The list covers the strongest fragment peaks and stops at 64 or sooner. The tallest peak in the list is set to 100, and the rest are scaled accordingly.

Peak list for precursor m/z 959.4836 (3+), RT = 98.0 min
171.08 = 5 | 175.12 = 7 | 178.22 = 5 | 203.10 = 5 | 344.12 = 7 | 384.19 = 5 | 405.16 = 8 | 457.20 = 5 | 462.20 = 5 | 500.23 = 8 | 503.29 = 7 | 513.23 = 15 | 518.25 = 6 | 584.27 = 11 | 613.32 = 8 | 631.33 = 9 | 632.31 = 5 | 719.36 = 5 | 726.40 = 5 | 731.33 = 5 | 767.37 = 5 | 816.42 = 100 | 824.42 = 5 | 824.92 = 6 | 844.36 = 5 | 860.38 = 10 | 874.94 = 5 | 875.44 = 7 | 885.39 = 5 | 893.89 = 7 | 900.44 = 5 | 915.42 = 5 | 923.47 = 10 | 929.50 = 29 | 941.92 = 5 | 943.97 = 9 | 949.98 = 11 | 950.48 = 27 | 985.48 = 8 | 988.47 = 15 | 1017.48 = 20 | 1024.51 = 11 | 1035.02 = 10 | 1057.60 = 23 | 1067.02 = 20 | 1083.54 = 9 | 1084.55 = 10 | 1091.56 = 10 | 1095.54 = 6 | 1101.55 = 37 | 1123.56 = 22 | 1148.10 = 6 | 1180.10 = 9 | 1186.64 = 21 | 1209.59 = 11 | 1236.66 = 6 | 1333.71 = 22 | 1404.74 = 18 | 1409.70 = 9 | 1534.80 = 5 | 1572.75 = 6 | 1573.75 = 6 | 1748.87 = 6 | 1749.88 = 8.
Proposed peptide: TTSDLLLVM[+15.9949]SNLYSLNAGSLTM[+15.9949]SEKR
How sure: firm, 99%
Runners-up: none
Modified residues: oxidation on M9 and oxidation on M22
Theoretical neutral mass: 2875.4307 Da
Error: -0.6 ppm
Intensity explained: 33%
Bonds covered: 15 of 25
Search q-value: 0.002
From protein: UTP--glucose-1-phosphate uridylyltransferase (UGP2, Q16851)
Species: Homo sapiens
Neutral mass: 2875.429 Da
Order not fixed by the main ion series: S3-D4, N11-L12, S14-L15, G18-L20, T21-K25
Fragment matches:
y1 +R 175.12
y6 767.37
y6++ 384.19
y9 +GSL 1024.51
y10 +A 1095.54
y11 +N 1209.59
y13 +SL 1409.70
y14 +Y 1572.75
y16++ +NL 900.44
y17++ +S 943.97
y18++ +M[+15.9949] 1017.48
y19++ +V 1067.02
y20++ +L 1123.56
y21++ +L 1180.10
b2 +TT 203.10
b4 +SD 405.16
b5 +L 518.25
b6 +L 631.33
y18-CH4SO++ 985.48
y19-CH4SO++ 1035.02
y20-CH4SO++ 1091.56
y21-CH4SO++ 1148.10
b5-H2O 500.23
b6-H2O 613.32
b7-H2O 726.40
internal M[+15.9949]SNL 462.20
y14 iso1 1573.75

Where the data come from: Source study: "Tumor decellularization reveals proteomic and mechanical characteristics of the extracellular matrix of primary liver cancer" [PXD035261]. The sample was prepared from Homo sapiens. Cleavage enzyme: trypsin. Measured on Orbitrap Fusion Lumos (HCD).